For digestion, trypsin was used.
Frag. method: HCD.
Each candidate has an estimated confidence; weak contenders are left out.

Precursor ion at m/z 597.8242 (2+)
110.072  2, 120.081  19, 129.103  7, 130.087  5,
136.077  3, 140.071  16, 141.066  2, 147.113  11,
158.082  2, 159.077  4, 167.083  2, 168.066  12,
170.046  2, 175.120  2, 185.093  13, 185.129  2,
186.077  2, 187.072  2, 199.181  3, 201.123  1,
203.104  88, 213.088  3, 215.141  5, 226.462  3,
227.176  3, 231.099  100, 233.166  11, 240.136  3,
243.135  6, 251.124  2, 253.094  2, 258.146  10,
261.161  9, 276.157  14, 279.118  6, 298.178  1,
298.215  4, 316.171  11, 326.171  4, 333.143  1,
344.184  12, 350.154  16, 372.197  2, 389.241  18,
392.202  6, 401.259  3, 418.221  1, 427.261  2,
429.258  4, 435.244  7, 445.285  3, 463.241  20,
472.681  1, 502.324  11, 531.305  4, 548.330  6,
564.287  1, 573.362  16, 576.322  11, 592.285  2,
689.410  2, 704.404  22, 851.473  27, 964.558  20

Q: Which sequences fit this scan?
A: TELFMALIEK
Confidence: high

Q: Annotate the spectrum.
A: 120.081: imm F, 129.103: y1-H2O, 130.087: y1-NH3, 147.113: y1, 185.129: internal AL, 199.181: internal LI-CO, 203.104: a2, 213.088: b2-H2O, 215.141: internal EL-CO, 227.176: internal LI, 231.099: b2, 233.166: internal LF-CO, 243.135: internal EL, 251.124: internal FM-CO, 258.146: y2-H2O, 261.161: internal LF, 276.157: y2, 279.118: internal FM, 298.215: internal ALI, 316.171: internal MAL, 326.171: b3-H2O, 344.184: b3, 350.154: internal FMA, 389.241: y3, 392.202: internal LFM, 429.258: internal MALI, 463.241: internal LFMA, 502.324: y4, 573.362: y5, 704.404: y6, 851.473: y7, 964.558: y8